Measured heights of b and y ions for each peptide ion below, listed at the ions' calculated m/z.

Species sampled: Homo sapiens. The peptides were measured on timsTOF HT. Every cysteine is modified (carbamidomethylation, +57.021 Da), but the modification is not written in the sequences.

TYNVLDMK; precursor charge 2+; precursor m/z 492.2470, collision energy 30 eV
265.1183	35	b_2
278.1533	45	y_2
379.1612	70	b_3
393.1802	25	y_3
506.2643	37	y_4
605.3327	100	y_5
719.3756	60	y_6
882.4390	36	y_7

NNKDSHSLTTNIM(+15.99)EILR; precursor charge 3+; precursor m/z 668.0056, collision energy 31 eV
229.0931	53	b_2
348.6566	43	b_6^2
357.1881	25	b_3
392.1726	100	b_7^2
395.7282	23	y_6^2
448.7147	26	b_8^2
452.7497	32	y_7^2
472.2150	41	b_4
499.2385	53	b_9^2
503.2735	39	y_8^2
530.3297	24	y_4
549.7623	24	b_10^2
606.7838	39	b_11^2
610.3394	16	y_10^2
663.3259	54	b_12^2
677.3651	58	y_5
696.3060	26	b_6
765.9009	61	y_13^2
783.3380	21	b_7
790.4492	34	y_6
823.4143	29	y_14^2
857.9069	44	b_15^2
887.4618	51	y_15^2
904.4921	66	y_7
914.4489	24	b_16^2
944.4833	26	y_16^2
997.4697	33	b_9
1005.5397	26	y_8
1106.5874	14	y_9
1212.5603	22	b_11

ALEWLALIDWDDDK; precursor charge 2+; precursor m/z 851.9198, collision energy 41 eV
314.1711	17	b_3
377.1667	61	y_3
492.1936	47	y_4
500.2504	100	b_4
613.3344	39	b_5
678.2729	34	y_5
684.3715	22	b_6
793.2999	32	y_6
797.4556	47	b_7
906.3840	40	y_7
910.5397	37	b_8
1019.4680	68	y_8
1025.5667	25	b_9
1090.5051	43	y_9
1203.5892	34	y_10
1389.6685	26	y_11
1518.7111	27	y_12

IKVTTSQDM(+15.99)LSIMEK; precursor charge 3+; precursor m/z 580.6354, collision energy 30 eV
407.1959	41	y_3
434.2194	100	y_7^2
567.2972	63	b_10^2
607.3120	45	y_5
720.3961	36	y_6
873.4677	31	b_8
982.4584	59	y_8
1298.5967	47	y_11

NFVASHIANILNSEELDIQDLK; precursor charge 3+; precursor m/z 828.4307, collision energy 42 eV
262.1186	35	b_2
361.1870	52	b_3
375.2238	35	y_3
420.7218	91	b_8^2
477.7432	100	b_9^2
503.2824	65	y_4
534.2853	93	b_10^2
616.3665	61	y_5
656.3151	65	b_6
691.3647	88	b_13^2
731.3934	50	y_6
755.8860	96	b_14^2
769.3992	46	b_7
822.4280	84	y_14^2
844.4775	54	y_7
857.9465	40	y_15^2
914.4885	78	y_16^2
954.4792	100	b_9
973.5201	44	y_8
1067.5632	39	b_10
1102.5626	43	y_9
1111.5868	26	y_20^2
1180.6473	33	b_11
1189.5947	87	y_10
1303.6376	76	y_11

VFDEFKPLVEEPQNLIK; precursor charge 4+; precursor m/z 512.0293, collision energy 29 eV
356.7213	100	y_6^2
362.1711	72	b_3
432.2185	80	b_7^2
487.3239	76	y_4
615.3824	73	y_5
638.2820	84	b_5
667.3373	88	b_11^2
712.4352	96	y_6
976.5139	41	b_8
1075.5823	83	b_9

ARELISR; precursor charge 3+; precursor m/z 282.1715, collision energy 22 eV
228.1455	32	b_2
262.1510	45	y_2
357.1881	99	b_3
375.2350	100	y_3
470.2722	48	b_4
488.3191	29	y_4
617.3617	38	y_5

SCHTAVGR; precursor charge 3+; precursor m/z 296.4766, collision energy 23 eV
232.1404	22	y_2
320.6799	15	y_6^2
331.2088	38	y_3
385.1289	13	b_3
400.6952	32	y_7^2
402.2459	68	y_4
486.1765	25	b_4
503.2936	100	y_5
557.2137	7	b_5
640.3525	11	y_6

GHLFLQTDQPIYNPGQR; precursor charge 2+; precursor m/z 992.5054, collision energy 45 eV
308.1717	41	b_3
455.2401	34	b_4
457.2518	50	y_4
568.3242	65	b_5
571.2947	48	y_5
696.3828	100	b_6
734.3580	54	y_6
797.4305	54	b_7
912.4574	46	b_8
944.4948	70	y_8
1040.5160	31	b_9
1072.5535	40	y_9
1187.5803	45	y_10
1250.6528	42	b_11
1288.6281	73	y_11
1413.7162	31	b_12
1416.6866	48	y_12
1529.7706	28	y_13

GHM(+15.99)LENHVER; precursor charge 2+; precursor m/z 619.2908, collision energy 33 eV
304.1616	29	y_2
342.1230	53	b_3
403.2299	44	y_3
455.2071	55	b_4
540.2889	73	y_4
584.2497	19	b_5
654.3318	100	y_5
698.2927	27	b_6
783.3744	88	y_6
896.4584	87	y_7
934.4200	37	b_8
1043.4939	40	y_8
1063.4625	27	b_9